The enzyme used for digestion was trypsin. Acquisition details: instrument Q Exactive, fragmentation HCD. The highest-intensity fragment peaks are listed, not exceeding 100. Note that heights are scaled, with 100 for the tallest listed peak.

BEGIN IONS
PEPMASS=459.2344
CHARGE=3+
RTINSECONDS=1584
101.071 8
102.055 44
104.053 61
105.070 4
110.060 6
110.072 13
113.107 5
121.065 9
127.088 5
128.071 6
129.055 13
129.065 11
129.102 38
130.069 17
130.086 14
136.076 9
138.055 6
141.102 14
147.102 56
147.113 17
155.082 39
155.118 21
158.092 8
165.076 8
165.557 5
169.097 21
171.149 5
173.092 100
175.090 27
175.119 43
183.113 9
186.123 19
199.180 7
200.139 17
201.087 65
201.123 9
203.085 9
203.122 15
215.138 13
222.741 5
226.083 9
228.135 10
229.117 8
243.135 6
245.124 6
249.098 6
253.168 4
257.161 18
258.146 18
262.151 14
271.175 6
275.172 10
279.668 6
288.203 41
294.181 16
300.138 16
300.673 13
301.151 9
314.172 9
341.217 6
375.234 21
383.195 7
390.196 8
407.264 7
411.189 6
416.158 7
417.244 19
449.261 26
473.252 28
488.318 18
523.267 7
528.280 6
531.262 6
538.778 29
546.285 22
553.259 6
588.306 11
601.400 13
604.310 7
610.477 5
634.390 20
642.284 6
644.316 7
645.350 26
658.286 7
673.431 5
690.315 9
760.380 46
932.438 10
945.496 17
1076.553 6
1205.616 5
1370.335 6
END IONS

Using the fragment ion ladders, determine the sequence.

Precursor m/z = 459.2344, charge = 3+, neutral mass = 1374.681 Da.

The y ladder begins at 19.018 (water plus a proton) and is read from the C-terminus:
y1 175.119: +156.101 = R
y2 288.203: +113.084 = L/I
y3 417.244: +129.041 = E
y4 546.285: +129.041 = E
y5 645.350: +99.065 = V
y6 760.380: +115.030 = D
y7 945.496: +185.116 = K(+57.02)
Spacing between the final y ion and MH+: 430.19 = a gap that this step does not resolve

Together the steps give [430.19 Da]K(cam)DVEELR, with each open stretch written as its mass. Leu and Ile weigh the same, so both are written L.

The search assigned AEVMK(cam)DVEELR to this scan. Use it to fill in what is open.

- AEVM: calculated 430.189, observed 430.19
Its calculated mass is 1374.681 Da, and the precursor gives 1374.681.

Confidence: 90%
Peak assignments: 173.09 is a2; 201.09 is b2; 104.05 is Imm-M; 760.38 is y6; 102.06 is Imm-E; 175.12 is y1; 288.20 is y2; 538.78 is y8²⁺; 473.25 is y7²⁺; 645.35 is y5; 546.29 is y4; 417.24 is y3; 945.50 is y7; 588.31 is y9²⁺; 314.17 is y5-H2O²⁺; 158.09 is y1-NH3; 644.32 is y10-NH3²⁺; 528.28 is y4-H2O; 531.26 is int(VMK(cam)D); 271.18 is y2-NH3